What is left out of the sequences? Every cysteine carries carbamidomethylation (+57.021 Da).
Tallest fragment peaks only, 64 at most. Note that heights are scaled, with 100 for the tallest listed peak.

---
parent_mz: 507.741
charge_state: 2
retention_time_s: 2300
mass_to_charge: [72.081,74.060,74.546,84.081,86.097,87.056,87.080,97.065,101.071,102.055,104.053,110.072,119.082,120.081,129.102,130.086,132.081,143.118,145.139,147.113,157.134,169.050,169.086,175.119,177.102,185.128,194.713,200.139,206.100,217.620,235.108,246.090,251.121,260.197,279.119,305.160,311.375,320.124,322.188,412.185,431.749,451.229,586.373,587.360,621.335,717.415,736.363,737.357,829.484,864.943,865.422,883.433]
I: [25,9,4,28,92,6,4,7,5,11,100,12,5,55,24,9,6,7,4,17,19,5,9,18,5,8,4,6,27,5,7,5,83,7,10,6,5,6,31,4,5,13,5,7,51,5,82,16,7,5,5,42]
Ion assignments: 175.119 (y1); 322.188 (y2); 451.229 (y3); 621.335 (y5); 736.363 (y6); 883.433 (y7); 279.119 (b2); 305.160 (y2-NH3); 865.422 (y7-H2O); 251.121 (a2); 320.124 (int. FDG); 86.097 (immonium L/I); 102.055 (immonium E); 104.053 (immonium M); 120.081 (immonium F)
Candidate: MFDGIEFR (near certain)
PTMs: none
Calculated mass: 1013.4641 Da
Matched intensity: 64%
Bond coverage: 6 of 7
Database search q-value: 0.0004
From protein: Ornithine carbamoyltransferase (argF, B0M9C8)
Location: 99-106
Organism: Anaerostipes caccae
Precursor neutral mass: 1013.467 Da

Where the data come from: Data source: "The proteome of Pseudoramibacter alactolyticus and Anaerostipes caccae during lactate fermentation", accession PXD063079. The study's record names Anaerostipes caccae and Pseudoramibacter alactolyticus. Conditions of this sample: material: cells; time: mid-exponential phase. Protein digestion was performed with trypsin. The fragmentation method was HCD, and the measurements were made on Q Exactive.